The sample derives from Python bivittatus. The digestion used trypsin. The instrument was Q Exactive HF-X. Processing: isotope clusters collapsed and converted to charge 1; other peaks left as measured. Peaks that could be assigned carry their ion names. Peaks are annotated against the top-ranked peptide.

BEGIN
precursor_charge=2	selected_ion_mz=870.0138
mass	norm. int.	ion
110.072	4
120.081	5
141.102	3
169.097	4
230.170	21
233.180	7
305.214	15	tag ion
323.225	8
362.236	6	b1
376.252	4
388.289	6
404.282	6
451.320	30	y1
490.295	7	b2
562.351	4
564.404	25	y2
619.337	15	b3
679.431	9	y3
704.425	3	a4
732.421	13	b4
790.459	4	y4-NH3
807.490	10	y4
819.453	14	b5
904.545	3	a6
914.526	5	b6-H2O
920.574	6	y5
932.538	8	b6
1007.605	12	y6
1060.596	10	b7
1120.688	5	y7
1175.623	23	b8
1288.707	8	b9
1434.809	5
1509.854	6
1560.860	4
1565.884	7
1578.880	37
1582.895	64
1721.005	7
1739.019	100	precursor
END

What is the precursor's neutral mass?
The calculation (m/z − 1.00728) × 2 returns 1738.013 Da.

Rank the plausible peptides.
(tmtpro)-GQELSLQDLK(tmtpro)
ID confidence: almost certain

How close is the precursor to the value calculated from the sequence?
Compared with the calculated m/z (870.0134), the error amounts to +0.5 ppm.

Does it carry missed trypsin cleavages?
None present.